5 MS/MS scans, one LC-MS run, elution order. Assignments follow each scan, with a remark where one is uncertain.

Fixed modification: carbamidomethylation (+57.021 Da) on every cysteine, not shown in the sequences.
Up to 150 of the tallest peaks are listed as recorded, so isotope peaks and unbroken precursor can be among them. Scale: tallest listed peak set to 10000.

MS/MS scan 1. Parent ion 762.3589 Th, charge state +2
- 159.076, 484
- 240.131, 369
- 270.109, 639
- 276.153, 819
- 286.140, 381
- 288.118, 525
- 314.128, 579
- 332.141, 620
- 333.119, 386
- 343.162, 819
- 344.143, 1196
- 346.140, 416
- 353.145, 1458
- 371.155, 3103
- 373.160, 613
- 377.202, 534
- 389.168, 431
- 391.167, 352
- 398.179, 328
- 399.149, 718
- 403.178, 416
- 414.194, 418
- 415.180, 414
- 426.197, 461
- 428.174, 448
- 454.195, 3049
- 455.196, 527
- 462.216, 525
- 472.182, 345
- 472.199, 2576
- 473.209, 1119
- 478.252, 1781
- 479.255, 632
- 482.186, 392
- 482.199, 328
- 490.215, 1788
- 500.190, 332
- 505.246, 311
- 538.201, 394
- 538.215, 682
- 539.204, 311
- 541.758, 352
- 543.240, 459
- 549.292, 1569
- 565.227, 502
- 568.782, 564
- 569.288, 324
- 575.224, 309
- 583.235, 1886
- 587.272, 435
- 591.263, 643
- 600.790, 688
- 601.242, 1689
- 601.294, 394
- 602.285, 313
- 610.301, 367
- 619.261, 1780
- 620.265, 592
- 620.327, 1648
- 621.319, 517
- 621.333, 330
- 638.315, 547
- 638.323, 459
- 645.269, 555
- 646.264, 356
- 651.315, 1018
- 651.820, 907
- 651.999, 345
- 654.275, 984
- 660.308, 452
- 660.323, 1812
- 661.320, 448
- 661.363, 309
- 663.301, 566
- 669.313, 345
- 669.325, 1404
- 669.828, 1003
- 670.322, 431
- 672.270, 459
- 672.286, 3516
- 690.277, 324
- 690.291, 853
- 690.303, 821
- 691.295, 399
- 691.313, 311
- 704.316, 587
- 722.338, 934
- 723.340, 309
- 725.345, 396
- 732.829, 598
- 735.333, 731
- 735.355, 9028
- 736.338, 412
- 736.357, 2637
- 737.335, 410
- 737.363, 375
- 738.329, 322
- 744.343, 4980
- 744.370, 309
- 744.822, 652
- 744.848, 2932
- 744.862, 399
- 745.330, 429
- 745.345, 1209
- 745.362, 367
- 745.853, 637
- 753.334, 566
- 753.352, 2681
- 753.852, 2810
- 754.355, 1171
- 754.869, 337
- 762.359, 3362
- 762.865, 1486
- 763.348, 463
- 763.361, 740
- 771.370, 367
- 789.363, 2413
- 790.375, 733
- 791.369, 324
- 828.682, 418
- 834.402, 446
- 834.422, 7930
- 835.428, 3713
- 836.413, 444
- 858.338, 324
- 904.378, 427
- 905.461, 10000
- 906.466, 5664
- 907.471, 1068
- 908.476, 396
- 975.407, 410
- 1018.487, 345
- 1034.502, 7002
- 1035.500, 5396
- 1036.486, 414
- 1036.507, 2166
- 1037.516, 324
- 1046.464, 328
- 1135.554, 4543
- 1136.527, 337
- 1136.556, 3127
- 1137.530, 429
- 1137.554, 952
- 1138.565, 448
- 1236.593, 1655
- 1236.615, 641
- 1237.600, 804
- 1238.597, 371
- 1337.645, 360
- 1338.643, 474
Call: GETTTEAVDAATTEK, probability 75%; else anything else, probability 25%
Interpreted peaks: 159.076: a2, 270.109: b3-H2O, 276.153: y2, 286.140: int AVD, 288.118: b3, 371.155: b4-H2O, 377.202: y3, 389.168: b4, 415.180: int EAVD, 462.216: a5, 472.199: b5-H2O, 478.252: y4, 479.255: y4 iso1, 490.215: b5, 549.292: y5, 591.263: a6, 601.242: b6-H2O, 610.301: y12-NH3²⁺, 619.261: b6, 620.265: b6 iso1, 620.327: y6, 621.333: y6 iso1, 660.323: y13-H2O²⁺, 669.325: y13²⁺, 669.828: y13²⁺ iso1, 672.286: b7-H2O, 690.291: b7, 691.295: b7 iso1, 725.345: y14-NH3²⁺, 735.355: y7, 736.357: y7 iso1, 737.363: y7 iso2, 753.352: p-H2O²⁺, 753.852: p-NH3²⁺, 754.355: p-NH3²⁺ iso1, 762.359: p²⁺, 762.865: p²⁺ iso1, 763.361: p²⁺ iso2, 789.363: b8, 834.422: y8, 835.428: y8 iso1, 904.378: b9, 905.461: y9, 906.466: y9 iso1, 907.471: y9 iso2, 908.476: y9 iso3, 975.407: b10, 1034.502: y10, 1035.500: y10 iso1, 1036.507: y10 iso2, 1037.516: y10 iso3, 1046.464: b11, 1135.554: y11, 1136.556: y11 iso1, 1137.554: y11 iso2, 1138.565: y11 iso3, 1236.593: y12, 1237.600: y12 iso1, 1238.597: y12 iso2, 1337.645: y13, 1338.643: y13 iso1

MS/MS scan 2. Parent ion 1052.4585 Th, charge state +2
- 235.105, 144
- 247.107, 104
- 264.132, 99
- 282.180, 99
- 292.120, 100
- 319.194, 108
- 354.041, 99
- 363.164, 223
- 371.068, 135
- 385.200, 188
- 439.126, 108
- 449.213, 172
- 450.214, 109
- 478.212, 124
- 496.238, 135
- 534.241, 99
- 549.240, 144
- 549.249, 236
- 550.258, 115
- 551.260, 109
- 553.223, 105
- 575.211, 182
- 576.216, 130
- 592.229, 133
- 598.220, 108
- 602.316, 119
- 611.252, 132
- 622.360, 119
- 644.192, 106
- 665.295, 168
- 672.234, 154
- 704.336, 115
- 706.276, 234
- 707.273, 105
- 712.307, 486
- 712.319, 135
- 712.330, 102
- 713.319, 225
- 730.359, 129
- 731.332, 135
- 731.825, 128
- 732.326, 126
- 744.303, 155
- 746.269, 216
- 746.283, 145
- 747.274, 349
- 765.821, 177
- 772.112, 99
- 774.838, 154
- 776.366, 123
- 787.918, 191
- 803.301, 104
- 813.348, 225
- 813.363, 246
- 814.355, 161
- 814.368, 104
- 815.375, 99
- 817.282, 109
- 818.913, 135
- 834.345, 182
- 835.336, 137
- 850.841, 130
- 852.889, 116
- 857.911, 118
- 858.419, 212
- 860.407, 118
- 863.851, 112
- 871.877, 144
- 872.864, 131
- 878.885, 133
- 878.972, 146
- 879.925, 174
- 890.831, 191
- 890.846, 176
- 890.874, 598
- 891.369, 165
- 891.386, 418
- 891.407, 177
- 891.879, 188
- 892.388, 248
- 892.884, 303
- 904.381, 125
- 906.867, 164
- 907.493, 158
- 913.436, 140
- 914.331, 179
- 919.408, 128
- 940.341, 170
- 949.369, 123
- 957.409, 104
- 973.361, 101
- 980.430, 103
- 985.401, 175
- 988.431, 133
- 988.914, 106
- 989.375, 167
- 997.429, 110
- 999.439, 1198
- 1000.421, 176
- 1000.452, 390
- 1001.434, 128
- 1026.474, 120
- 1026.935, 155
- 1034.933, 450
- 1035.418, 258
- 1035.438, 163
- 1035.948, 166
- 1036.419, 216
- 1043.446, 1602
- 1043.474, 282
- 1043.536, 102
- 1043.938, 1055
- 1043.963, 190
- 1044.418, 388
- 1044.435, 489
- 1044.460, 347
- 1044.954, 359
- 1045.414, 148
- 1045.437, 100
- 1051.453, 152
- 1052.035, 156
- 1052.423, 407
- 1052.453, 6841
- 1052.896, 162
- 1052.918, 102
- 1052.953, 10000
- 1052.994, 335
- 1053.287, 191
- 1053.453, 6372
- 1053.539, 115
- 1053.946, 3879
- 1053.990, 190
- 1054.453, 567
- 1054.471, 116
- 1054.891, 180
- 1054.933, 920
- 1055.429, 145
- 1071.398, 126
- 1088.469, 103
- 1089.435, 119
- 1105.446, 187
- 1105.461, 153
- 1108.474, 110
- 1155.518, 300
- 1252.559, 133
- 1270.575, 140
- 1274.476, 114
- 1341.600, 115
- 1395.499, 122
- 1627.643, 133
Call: QYANDNGADGVWTYDDATK, probability 75%; else anything else, probability 25%
Interpreted peaks: 264.132: a2, 319.194: y3, 363.164: b3, 549.249: y5, 575.211: b5-NH3, 576.216: b5-NH3 iso1, 592.229: b5, 706.276: b6, 707.273: b6 iso1, 712.319: y6, 746.269: b7-NH3, 813.363: y7, 814.368: y7 iso1, 815.375: y7 iso2, 834.345: b8, 949.369: b9, 988.431: y18²⁺, 989.375: b10-NH3, 999.439: y8, 1043.446: p-H2O²⁺, 1052.453: p²⁺, 1052.953: p²⁺ iso1, 1053.453: p²⁺ iso2, 1053.946: p²⁺ iso3, 1105.461: b11, 1155.518: y10, 1252.559: y11-H2O, 1270.575: y11, 1341.600: y12

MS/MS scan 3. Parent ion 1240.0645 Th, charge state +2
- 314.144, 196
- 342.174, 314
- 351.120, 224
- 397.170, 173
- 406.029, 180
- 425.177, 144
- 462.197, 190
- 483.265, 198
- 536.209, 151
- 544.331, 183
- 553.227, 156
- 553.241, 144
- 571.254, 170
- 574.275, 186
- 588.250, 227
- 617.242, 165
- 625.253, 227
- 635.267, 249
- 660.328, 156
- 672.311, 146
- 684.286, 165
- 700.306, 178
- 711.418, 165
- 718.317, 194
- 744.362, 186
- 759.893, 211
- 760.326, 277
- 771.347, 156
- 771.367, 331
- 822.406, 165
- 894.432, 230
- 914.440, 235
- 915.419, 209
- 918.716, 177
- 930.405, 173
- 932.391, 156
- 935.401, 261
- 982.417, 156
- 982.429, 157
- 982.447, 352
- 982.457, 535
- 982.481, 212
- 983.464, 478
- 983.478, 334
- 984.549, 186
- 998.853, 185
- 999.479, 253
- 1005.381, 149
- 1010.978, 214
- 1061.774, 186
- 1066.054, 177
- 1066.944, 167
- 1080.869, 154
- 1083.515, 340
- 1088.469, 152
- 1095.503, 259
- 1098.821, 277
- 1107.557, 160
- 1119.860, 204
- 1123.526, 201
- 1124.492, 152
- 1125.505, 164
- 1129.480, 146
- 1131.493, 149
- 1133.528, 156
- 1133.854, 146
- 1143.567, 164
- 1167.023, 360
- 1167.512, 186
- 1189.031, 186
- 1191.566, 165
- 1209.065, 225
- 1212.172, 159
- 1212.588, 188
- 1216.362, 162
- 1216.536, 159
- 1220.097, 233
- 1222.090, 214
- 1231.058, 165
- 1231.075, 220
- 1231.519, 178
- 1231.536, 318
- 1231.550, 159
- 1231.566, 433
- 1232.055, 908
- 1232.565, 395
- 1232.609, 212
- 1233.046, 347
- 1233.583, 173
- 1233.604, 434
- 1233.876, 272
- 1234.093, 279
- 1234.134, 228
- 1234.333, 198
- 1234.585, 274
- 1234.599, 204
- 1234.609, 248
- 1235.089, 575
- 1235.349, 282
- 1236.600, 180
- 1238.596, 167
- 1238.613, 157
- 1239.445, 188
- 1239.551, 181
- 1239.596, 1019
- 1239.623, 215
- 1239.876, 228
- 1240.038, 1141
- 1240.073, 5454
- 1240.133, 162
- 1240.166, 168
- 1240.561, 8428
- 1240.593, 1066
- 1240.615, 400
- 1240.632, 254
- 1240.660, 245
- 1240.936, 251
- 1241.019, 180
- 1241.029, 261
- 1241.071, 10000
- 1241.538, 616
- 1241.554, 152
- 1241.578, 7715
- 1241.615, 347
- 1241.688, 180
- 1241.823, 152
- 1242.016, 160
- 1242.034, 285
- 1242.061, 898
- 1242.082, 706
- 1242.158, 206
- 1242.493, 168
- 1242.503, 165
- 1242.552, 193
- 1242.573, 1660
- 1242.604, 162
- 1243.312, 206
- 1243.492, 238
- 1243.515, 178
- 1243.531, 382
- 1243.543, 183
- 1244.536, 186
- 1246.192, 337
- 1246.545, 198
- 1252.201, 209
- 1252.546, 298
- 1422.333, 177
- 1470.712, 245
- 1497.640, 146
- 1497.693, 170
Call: unassigned

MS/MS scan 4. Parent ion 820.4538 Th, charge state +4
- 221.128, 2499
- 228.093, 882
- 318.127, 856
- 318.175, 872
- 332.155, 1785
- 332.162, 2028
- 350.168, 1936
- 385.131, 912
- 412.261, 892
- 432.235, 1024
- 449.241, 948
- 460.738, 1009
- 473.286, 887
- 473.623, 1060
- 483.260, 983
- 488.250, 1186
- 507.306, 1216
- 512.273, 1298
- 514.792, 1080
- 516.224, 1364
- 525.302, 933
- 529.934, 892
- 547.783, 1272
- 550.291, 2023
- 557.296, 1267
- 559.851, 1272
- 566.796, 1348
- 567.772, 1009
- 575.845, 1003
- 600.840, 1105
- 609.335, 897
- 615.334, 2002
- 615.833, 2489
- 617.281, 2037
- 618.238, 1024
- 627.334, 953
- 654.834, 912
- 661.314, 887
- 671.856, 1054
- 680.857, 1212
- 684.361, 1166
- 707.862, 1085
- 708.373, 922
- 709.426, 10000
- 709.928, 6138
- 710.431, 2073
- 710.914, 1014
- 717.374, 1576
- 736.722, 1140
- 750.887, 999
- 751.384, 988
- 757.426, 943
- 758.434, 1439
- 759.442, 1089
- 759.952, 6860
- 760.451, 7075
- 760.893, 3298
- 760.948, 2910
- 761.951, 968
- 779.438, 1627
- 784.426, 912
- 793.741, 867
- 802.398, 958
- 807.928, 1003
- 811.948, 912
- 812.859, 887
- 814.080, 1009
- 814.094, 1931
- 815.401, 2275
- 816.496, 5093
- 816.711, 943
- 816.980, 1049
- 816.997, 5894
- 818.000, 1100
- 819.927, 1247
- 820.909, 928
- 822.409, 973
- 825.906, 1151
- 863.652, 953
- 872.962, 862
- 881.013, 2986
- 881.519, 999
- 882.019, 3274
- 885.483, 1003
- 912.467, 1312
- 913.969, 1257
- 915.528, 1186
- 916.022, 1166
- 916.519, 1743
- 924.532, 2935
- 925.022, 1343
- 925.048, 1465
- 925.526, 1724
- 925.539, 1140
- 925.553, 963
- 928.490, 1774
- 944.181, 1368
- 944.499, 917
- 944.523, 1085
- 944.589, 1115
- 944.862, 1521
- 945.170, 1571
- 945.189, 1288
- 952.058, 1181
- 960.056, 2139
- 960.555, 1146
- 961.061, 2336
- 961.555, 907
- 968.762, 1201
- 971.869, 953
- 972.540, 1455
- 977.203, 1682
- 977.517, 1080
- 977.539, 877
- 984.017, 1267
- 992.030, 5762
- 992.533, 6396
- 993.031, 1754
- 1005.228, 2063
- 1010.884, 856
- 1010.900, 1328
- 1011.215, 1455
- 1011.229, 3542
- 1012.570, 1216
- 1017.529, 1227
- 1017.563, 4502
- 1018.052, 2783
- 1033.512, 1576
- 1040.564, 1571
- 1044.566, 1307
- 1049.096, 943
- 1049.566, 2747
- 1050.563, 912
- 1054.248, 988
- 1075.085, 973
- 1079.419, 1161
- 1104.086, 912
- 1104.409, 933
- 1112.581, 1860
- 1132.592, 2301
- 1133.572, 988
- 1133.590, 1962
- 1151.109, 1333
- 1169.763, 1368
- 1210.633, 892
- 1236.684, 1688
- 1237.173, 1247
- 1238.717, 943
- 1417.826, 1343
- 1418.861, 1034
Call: TFTVTEKPEVIDASELTPAVTTYK(+14.02)LVINGK, probability 70%; else TFTVTEKPEVIDASELTPAVTTYKLVINGK(+14.02), probability 5%; else anything else, probability 25%
The fragments leave the site open.
Interpreted peaks (top candidate): 221.128: a2, 318.175: y3, 332.162: b3-H2O, 350.168: b3, 449.241: b4, 473.286: y13³⁺, 473.623: y13³⁺ iso1, 550.291: b5, 566.796: b10²⁺, 575.845: y10²⁺, 661.314: b6-H2O, 671.856: b12-H2O²⁺, 680.857: b12²⁺, 707.862: b13-NH3²⁺, 709.426: y13²⁺, 709.928: y13²⁺ iso1, 710.431: y13²⁺ iso2, 750.887: b14-H2O²⁺, 751.384: b14-H2O²⁺ iso1, 759.952: y14²⁺, 760.451: y14²⁺ iso1, 760.948: y14²⁺ iso2, 815.401: b15-H2O²⁺, 816.496: y15²⁺, 816.997: y15²⁺ iso1, 881.013: y16²⁺, 881.519: y16²⁺ iso1, 915.528: y17-H2O²⁺, 916.022: y17-H2O²⁺ iso1, 916.519: y17-H2O²⁺ iso2, 924.532: y17²⁺, 944.181: y26³⁺, 944.523: y26³⁺ iso1, 944.862: y26³⁺ iso2, 945.189: y26³⁺ iso3, 960.056: y18²⁺, 960.555: y18²⁺ iso1, 961.061: y18²⁺ iso2, 961.555: y18²⁺ iso3, 977.203: y27³⁺, 977.539: y27³⁺ iso1, 1010.900: y28³⁺, 1011.229: y28³⁺ iso1, 1017.563: y19²⁺, 1033.512: b9, 1132.592: b10, 1133.590: b10 iso1, 1236.684: y23²⁺, 1417.826: y13

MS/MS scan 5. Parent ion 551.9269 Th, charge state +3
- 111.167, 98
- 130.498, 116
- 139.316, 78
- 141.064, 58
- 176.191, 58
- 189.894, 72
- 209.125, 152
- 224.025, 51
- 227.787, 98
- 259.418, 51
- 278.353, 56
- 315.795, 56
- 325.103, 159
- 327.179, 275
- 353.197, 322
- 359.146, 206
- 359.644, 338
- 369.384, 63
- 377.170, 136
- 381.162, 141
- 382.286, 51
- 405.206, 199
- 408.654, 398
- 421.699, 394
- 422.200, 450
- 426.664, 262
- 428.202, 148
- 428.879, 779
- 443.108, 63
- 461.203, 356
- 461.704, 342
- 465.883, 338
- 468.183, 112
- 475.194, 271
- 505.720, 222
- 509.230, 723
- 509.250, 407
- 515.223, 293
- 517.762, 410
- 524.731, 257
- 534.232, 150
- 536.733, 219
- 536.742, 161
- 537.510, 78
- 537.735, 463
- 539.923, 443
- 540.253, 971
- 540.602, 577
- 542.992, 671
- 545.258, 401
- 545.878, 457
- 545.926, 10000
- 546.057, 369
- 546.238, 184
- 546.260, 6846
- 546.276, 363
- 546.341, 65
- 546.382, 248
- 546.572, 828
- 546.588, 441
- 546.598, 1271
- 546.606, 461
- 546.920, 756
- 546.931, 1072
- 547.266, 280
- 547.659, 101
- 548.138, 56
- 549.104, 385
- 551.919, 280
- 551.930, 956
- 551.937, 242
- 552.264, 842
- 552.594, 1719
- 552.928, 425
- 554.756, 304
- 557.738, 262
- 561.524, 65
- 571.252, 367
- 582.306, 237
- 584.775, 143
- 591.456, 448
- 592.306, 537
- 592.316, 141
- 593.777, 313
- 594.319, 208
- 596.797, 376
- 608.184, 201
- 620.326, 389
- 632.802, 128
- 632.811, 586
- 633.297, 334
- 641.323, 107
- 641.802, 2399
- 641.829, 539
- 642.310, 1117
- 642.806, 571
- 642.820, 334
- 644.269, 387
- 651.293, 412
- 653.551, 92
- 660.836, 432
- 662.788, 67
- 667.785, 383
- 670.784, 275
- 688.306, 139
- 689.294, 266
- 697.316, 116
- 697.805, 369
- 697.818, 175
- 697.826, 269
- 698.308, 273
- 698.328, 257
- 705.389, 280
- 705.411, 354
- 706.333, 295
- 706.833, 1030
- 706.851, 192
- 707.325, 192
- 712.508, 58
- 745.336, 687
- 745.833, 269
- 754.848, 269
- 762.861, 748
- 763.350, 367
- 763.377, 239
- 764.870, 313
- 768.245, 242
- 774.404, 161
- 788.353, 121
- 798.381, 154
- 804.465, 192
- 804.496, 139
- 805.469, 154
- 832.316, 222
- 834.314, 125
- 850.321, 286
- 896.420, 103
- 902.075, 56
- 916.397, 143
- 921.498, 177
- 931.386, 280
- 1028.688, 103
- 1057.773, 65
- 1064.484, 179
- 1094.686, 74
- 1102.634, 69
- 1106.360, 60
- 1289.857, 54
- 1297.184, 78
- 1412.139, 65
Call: ELEPLDDVICTAIK + a calcium ion in place of two protons (+37.947 Da) (site open), probability 90%
Interpreted peaks: 353.197: y6²⁺, 428.202: y11³⁺, 536.733: y9²⁺, 545.926: p-H2O³⁺, 546.260: p-H2O³⁺ iso1, 551.930: p³⁺, 552.264: p³⁺ iso1, 582.306: b5, 584.775: y10-NH3²⁺, 592.316: y5, 632.802: y11-H2O²⁺, 633.297: y11-NH3²⁺, 641.802: y11²⁺, 642.310: y11²⁺ iso1, 642.806: y11²⁺ iso2, 697.316: y12-H2O²⁺, 697.818: y12-NH3²⁺, 705.389: y6, 706.333: y12²⁺, 762.861: y13²⁺, 804.465: y7, 805.469: y7 iso1, 832.316: b7-H2O, 850.321: b7, 931.386: b8-H2O

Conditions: Organism of origin: Candidatus Lokiarchaeum ossiferum. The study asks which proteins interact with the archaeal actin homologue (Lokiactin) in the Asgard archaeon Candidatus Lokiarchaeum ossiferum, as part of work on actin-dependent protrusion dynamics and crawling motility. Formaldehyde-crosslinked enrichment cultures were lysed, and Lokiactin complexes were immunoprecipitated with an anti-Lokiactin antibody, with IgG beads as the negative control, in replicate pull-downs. Recorded for this sample: material: formaldehyde-crosslinked cell lysate; treatment: anti-Lokiactin antibody pull-down; extract: immunoprecipitation, on-bead digest. For digestion, trypsin was used. Analysis was carried out on timsTOF HT.